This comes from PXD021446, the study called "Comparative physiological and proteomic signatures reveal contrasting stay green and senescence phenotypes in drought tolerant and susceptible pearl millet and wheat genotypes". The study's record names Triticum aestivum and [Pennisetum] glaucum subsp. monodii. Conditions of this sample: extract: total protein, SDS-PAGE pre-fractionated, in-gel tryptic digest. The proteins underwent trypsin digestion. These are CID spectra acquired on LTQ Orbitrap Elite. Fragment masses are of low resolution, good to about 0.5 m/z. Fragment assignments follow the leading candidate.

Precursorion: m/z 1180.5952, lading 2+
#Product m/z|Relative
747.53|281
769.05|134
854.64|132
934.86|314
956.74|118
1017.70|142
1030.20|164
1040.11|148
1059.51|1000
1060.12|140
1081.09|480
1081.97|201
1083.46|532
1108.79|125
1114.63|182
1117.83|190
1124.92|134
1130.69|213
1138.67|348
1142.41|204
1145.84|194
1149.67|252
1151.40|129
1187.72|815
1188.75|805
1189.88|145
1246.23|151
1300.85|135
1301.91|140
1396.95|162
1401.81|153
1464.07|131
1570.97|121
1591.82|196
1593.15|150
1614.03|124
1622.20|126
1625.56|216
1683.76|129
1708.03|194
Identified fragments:
y7: 747.53
y19(2+): 1059.51
y11: 1187.72
y12: 1300.85
y13: 1464.07
y14: 1591.82
b14: 1614.03
Proposed peptides:
  [+43.0058]-AEPKANDQYLPPFVIVDESGK, probability 0.35
Precursor neutral mass: 2359.176 Da